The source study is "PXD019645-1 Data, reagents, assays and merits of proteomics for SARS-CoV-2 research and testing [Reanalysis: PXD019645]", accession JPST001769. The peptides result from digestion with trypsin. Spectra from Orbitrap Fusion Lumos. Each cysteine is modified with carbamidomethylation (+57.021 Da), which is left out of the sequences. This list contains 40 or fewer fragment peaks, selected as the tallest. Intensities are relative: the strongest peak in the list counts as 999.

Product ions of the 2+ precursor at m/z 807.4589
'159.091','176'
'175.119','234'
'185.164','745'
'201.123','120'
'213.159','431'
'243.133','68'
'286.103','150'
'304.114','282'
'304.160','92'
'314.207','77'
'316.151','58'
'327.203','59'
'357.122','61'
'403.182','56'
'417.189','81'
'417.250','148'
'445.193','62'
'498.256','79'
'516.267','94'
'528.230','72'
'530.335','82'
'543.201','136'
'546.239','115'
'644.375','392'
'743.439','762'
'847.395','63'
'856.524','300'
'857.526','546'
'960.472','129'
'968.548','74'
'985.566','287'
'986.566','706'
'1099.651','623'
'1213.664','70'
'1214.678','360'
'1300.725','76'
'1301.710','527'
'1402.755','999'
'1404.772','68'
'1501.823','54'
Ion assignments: y1 +R = 175.119, y2 +E = 304.160, y3 +L = 417.250, y4 +I = 530.335, y5 +N = 644.375, y6 +V = 743.439, y7 +I = 856.524, y8 +E = 985.566, y10 +DL = 1213.664, y11 +S = 1300.725, b2 +IV = 213.159, b3 +T = 314.207, b5 +SD = 516.267, y8-NH3 = 968.548, b5-H2O = 498.256, a2 = 185.164, internal VT = 201.123, internal LE = 243.133, internal TSD-H2O = 286.103, internal TSD = 304.114, internal SDL = 316.151, internal IVN = 327.203, internal VTSD = 403.182, internal SDLE = 445.193
Interpretation: IVTSDLEIVNILER [0.99]
Modified residues: none | Calculated mass: 1612.9036 Da | Precursor mass error: -0.2 ppm | Cleavages seen: 12 of 13